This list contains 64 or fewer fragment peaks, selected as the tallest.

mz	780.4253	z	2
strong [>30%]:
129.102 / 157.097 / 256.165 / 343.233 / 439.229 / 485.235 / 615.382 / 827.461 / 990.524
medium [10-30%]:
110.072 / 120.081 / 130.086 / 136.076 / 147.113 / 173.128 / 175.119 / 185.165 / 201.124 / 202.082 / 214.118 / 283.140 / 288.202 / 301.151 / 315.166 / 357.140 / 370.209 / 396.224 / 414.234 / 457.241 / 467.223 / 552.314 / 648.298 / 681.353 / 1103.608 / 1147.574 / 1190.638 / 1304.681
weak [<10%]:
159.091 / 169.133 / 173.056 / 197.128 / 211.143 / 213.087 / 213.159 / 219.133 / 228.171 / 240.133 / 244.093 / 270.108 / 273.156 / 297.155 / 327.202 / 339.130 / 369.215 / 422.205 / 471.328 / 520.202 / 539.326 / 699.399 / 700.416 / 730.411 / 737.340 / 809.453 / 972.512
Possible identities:
1) (carb)-LVNSLYPDGSKPVK (almost certain)
PTMs: carbamylation on the N-terminus; Molecular formula: C70H114N18O22; From protein: Transgelin (TAGLN, Q01995); Protein positions: 65-78; Protein's organism: Homo sapiens; Stretches of unproven order: G9-S10, P12-V13
Peak assignments: a1 at 129.10; y1-NH3 at 130.09; Y immonium at 136.08; y1 at 147.11; b1 at 157.10; internal PV-CO at 169.13; internal DG at 173.06; internal SL-CO at 173.13; internal PV at 197.13; internal SL at 201.12; internal NS at 202.08; internal PD at 213.09; internal VN at 214.12; a2 at 228.17; b2 at 256.17; internal PDG at 270.11; internal GSK at 273.16; internal VNS-H2O at 283.14; internal NSL-H2O at 297.16; internal VNS at 301.15; internal NSL at 315.17; y3 at 343.23; internal PDGS at 357.14; b3 at 370.21; y8 2+ at 414.23; b4-H2O at 439.23; b4 at 457.24; y4 at 471.33; internal PDGSK at 485.24; y6 at 615.38; y7 at 730.41; y8-H2O at 809.45; y8 at 827.46; y9-H2O at 972.51; y9 at 990.52; y10 at 1103.61; y11 at 1190.64; y12 at 1304.68

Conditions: Organism: Homo sapiens. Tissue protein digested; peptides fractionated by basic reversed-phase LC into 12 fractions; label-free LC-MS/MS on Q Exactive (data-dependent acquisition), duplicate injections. Sample conditions: material: lung tissue; clinical group: lung squamous cell carcinoma tumor; method: label-free LC-MS/MS, Q Exactive, basic reversed-phase fractionation; fraction: bRPLC fraction 11. Digestion was done with trypsin. Frag. method: HCD.